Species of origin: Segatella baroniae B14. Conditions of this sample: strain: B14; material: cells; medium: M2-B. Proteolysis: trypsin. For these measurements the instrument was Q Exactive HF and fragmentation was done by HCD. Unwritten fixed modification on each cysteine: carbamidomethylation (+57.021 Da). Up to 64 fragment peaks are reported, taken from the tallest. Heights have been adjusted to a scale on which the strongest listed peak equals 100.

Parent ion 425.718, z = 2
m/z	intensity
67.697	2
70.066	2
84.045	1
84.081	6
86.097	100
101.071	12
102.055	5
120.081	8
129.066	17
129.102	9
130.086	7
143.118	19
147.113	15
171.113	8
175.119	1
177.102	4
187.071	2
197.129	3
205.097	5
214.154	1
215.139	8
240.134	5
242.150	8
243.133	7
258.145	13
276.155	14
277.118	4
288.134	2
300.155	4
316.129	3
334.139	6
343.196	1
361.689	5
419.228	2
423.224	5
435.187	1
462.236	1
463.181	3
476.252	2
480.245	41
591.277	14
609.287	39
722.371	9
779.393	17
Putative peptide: AGLEGFEK (99%)
Mods: none; Formula: C38H59N9O13; Theoretical neutral mass: 849.4232 Da; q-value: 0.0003; Species: Segatella baroniae; Observed mass: 849.421 Da; Residues the ladder does not order: none
Marked peaks:
67.697	2	none
70.066	2	none
84.045	1	immonium E-H2O
84.081	6	immonium K-NH3
86.097	100	immonium L/I
101.071	12	a2
102.055	5	immonium E
120.081	8	immonium F
129.066	17	b2
129.102	9	y1-H2O
130.086	7	y1-NH3
143.118	19	internal GL-CO
147.113	15	y1
171.113	8	internal GL
175.119	1	none
177.102	4	internal GF-CO
187.071	2	internal EG
197.129	3	none
205.097	5	internal GF
214.154	1	a3
215.139	8	internal LE-CO
240.134	5	none
242.150	8	b3
243.133	7	internal LE
258.145	13	y2-H2O
276.155	14	y2
277.118	4	internal FE
288.134	2	none
300.155	4	internal GLE
316.129	3	internal EGF-H2O
334.139	6	internal EGF
343.196	1	none
361.689	5	y6 2+
419.228	2	none
423.224	5	y3
435.187	1	none
462.236	1	y4-H2O
463.181	3	internal EGFE
476.252	2	none
480.245	41	y4
591.277	14	y5-H2O
609.287	39	y5
722.371	9	y6
779.393	17	y7